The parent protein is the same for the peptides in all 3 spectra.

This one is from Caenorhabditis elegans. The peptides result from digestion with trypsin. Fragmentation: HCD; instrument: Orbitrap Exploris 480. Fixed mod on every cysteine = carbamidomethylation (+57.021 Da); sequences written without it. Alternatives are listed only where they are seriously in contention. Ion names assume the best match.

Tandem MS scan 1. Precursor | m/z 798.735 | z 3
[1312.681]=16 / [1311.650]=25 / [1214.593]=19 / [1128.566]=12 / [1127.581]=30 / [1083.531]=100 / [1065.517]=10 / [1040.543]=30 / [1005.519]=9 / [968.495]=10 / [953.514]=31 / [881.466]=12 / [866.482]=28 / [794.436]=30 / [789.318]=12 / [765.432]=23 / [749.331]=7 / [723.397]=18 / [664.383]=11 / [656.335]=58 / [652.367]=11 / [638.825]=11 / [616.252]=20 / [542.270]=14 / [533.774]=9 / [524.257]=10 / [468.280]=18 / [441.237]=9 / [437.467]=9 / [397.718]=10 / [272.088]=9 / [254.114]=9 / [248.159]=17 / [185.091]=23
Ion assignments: 248.16 (y2 +TK), 664.38 (y6), 765.43 (y7 +T), 866.48 (y8 +T), 953.51 (y9 +S), 1040.54 (y10 +S), 1127.58 (y11 +S), 1214.59 (y12 +S), 1311.65 (y13 +P), 656.34 (y13^2), 468.28 (b4), 652.37 (b6 +PS), 723.40 (b7 +A), 794.44 (b8 +A), 397.72 (b8^2), 881.47 (b9 +S), 441.24 (b9^2), 968.50 (b10 +S), 1083.53 (b11 +D), 542.27 (b11^2), 1065.52 (b11-18), 185.09 (int. PS)
Leading candidate: KPLEPSAASSDPSSSSTTTTTITK
Probability correct: 0.99

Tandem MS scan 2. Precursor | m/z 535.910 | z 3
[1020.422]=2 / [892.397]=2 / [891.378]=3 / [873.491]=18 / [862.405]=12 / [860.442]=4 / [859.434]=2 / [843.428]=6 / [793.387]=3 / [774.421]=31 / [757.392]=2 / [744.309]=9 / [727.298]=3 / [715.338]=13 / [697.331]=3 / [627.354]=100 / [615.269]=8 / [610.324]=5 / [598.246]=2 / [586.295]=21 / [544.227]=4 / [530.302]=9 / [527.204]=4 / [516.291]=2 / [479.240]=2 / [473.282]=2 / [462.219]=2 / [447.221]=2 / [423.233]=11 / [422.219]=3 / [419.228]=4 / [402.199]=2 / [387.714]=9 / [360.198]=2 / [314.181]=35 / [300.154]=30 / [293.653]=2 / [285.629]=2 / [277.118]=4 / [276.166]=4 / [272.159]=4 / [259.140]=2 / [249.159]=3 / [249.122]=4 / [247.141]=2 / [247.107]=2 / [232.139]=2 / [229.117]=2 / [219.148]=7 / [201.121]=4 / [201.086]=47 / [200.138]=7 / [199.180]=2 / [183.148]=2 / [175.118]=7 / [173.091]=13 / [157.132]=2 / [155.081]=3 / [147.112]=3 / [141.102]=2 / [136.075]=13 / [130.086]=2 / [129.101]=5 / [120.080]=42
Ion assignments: 175.12 (y1 +R), 276.17 (y2 +T), 423.23 (y3 +F), 586.30 (y4 +Y), 293.65 (y4^2), 715.34 (y5 +E), 862.41 (y6 +F), 615.27 (b6), 744.31 (b7 +E), 891.38 (b8 +F), 1020.42 (b9 +E), 259.14 (y2-17), 697.33 (y5-18), 527.20 (b5-17), 598.25 (b6-17), 120.08 (Imm-F), 136.08 (Imm-Y)
Leading candidate: KEDGNAEFEYFTR
Probability correct: 0.99

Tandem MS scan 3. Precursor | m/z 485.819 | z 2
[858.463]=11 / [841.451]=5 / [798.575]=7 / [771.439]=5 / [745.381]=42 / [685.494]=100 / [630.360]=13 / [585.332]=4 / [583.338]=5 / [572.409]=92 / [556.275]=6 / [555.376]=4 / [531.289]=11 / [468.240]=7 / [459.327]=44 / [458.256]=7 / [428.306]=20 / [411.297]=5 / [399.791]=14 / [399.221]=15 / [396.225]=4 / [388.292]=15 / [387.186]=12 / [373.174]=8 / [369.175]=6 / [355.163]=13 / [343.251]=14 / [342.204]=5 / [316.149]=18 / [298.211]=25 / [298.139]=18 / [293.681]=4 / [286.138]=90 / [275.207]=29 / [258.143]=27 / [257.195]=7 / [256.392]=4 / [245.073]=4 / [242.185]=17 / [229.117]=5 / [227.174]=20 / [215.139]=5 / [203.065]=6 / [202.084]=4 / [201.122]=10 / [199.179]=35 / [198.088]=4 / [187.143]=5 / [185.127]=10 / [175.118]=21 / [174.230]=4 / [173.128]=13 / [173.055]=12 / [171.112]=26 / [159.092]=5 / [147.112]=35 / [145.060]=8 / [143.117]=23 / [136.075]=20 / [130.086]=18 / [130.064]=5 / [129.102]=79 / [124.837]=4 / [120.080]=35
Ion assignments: 147.11 (y1 +K), 275.21 (y2 +K), 388.29 (y3 +L), 459.33 (y4 +A), 572.41 (y5 +L), 685.49 (y6 +L), 343.25 (y6^2), 798.58 (y7 +L), 399.79 (y7^2), 428.31 (y8^2 +G), 173.06 (b2 +DG), 286.14 (b3 +L), 399.22 (b4 +L), 583.34 (b6 +LA), 129.10 (y1-18), 130.09 (y1-17), 257.20 (y2-18), 145.06 (a2), 258.14 (a3), 143.12 (int. GL-28), 171.11 (int. GL), 185.13 (int. LA), 199.18 (int. LL-28), 227.17 (int. LL), 242.19 (int. LK), 298.21 (int. LLA), 411.30 (int. LLLA)
Leading candidate: DGLLLALKK
Probability correct: 0.99

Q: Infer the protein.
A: RRM domain-containing protein (CELE_H05C05.1, H2L0A8).

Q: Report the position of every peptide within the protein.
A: KEDGNAEFEYFTR (181-193), DGLLLALKK (194-202), KPLEPSAASSDPSSSSTTTTTITK (801-824).

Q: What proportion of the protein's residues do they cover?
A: Coverage = 46/903 residues = 5%.